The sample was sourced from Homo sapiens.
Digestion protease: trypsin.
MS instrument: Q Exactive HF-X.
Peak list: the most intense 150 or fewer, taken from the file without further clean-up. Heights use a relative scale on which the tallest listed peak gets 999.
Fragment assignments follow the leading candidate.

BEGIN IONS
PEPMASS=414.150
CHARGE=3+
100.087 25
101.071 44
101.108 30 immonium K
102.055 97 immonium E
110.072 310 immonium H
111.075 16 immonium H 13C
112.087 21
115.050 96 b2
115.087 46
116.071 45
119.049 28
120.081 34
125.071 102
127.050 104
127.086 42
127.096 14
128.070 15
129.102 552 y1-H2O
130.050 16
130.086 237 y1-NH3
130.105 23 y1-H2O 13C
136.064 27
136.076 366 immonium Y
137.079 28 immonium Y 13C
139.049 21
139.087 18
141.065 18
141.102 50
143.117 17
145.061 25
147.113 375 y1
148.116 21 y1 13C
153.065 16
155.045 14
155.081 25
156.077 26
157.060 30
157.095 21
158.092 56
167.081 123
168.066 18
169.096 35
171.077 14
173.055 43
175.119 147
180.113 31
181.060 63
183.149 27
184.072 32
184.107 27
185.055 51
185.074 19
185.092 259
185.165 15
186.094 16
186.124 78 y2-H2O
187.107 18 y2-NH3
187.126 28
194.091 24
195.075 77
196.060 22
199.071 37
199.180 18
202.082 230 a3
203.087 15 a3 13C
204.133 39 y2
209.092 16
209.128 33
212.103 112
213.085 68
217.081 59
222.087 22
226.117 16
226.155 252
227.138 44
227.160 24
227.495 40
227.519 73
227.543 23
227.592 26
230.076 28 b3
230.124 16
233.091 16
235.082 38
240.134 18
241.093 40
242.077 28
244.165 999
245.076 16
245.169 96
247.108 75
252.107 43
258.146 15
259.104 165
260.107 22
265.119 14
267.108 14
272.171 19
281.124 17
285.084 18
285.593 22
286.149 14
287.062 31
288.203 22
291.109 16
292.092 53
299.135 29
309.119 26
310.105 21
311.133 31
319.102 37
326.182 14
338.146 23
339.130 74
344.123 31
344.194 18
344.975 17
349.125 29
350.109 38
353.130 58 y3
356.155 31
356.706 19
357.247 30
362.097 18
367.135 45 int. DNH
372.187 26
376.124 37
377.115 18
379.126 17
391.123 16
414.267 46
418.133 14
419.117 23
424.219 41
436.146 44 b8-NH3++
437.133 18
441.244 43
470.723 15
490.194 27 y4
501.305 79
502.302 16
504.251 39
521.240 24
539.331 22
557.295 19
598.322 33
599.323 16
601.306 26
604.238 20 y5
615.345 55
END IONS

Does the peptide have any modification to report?
Yes; methylthio (MMTS) blocking on C9.

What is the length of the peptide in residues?
It has 11 residues.

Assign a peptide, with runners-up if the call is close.
GGDEYDNHC(+45.99)GK
Chance of being right: 99%
Alternatives: none close

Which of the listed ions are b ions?
b2 and b3.